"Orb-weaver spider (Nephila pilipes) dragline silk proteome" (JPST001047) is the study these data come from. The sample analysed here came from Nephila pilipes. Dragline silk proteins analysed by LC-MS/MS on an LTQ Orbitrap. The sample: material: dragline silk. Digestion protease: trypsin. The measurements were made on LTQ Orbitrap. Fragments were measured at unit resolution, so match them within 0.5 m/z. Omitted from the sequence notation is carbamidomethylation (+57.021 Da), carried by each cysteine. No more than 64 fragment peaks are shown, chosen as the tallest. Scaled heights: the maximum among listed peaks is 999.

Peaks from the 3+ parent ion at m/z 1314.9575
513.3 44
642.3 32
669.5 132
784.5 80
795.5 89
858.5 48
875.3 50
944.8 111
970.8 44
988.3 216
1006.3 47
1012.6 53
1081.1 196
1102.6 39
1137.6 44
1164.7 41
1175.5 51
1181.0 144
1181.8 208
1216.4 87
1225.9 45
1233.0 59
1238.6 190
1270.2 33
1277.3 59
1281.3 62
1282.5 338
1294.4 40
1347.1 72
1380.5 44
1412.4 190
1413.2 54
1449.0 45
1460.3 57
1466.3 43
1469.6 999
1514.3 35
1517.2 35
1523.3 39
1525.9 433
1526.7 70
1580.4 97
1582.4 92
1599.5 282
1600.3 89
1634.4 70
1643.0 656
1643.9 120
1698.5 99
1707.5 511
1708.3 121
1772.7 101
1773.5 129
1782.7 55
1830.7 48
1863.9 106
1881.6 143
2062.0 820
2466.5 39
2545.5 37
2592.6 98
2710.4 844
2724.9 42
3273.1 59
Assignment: GGLGNMESFINIFSDSLVSSGQIREEYIDDVYTMR, probability 0.99
Molecular formula: C171H264N44O59S2
Calculated monoisotopic mass: 3941.8452 Da
Error: +1.4 ppm
Bond coverage: 22 of 34
Precursor neutral mass: 3941.851 Da
Order not fixed by the main ion series: L3-N5, G21-I23, R24-E26, I28-D29, V31-R35
Peaks accounted for: 1469.6 [y25²⁺]; 2710.4 [y23]; 2062.0 [y17]; 1643.0 [y28²⁺]; 1707.5 [y29²⁺]; 1525.9 [y26²⁺]; 1282.5 [y22²⁺]; 1599.5 [y27²⁺]; 988.3 [y16²⁺]; 1081.1 [y18²⁺]; 1238.6 [y21²⁺]; 1412.4 [y24²⁺]; 1181.0 [y20²⁺]; 669.5 [y5]; 944.8 [y15²⁺]; 1863.9 [b18-H2O]; 1772.7 [y30²⁺]; 1698.5 [y29-H2O²⁺]; 1580.4 [b29²⁺]; 795.5 [y12²⁺]; 784.5 [y6]; 1277.3 [y33³⁺]; 1460.3 [y25-H2O²⁺]; 1012.6 [y8]; 1175.5 [y9]; 1006.3 [b10]; 513.3 [b6-NH3]; 1137.6 [y19²⁺]; 1466.3 [b27²⁺]; 1102.6 [b11-H2O]; 642.3 [b7-NH3]